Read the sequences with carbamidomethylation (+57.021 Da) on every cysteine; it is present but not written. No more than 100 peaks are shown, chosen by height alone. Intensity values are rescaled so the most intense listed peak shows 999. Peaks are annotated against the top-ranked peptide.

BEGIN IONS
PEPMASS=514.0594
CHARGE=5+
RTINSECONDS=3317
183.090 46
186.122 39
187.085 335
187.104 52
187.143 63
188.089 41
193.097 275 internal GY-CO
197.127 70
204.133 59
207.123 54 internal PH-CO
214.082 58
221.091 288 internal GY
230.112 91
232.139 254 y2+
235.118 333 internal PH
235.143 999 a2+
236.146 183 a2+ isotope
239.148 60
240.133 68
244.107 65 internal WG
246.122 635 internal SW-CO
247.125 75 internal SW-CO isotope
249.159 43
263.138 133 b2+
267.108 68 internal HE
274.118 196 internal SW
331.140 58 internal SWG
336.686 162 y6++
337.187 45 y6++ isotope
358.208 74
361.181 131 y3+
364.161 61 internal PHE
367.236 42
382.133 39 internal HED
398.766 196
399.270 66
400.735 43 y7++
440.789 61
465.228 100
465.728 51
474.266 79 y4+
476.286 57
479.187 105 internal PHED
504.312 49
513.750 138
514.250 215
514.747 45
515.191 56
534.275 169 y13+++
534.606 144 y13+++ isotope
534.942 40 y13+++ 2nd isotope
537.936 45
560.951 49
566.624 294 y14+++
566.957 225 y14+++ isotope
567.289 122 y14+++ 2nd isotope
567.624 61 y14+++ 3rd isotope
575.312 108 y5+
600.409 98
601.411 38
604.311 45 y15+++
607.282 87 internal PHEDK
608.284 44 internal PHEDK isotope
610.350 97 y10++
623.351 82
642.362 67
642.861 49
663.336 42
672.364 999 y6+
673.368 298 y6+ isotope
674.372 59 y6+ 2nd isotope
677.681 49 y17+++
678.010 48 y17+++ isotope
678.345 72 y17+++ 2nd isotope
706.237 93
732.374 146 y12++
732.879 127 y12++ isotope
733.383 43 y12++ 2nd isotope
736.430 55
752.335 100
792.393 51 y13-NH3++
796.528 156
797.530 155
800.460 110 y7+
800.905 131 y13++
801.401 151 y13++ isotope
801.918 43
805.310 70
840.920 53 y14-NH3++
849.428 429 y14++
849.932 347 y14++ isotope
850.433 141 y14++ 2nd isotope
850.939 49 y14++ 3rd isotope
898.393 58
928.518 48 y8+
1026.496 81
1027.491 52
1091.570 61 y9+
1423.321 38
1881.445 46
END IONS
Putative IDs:
  YVSWGYLPHEDKYQKPTIEGR [99%]
Calculated monoisotopic mass: 2565.2652 Da
Mass error: -1.8 ppm
Bond coverage: 15 of 20
Organism: Nitrospira moscoviensis
Observed mass: 2565.261 Da
Order not shown by the fragments: Y1-V2, S3-W4, G5-Y6, E10-D11, G20-R21

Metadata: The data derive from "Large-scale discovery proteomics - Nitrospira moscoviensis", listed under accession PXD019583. Organism(s): Nitrospira moscoviensis. The sample: run type: fraction series; strain: M-1; genome: NZ_CP011801.1; material: cells; medium: NOB mineral salts medium with nitrite; setting: membrane bioreactor, steady state; extract: soluble protein fraction, high pH reversed-phase fractionated; fraction: high pH fraction 6. Digestion protease: trypsin. The instrument in this experiment was Q Exactive.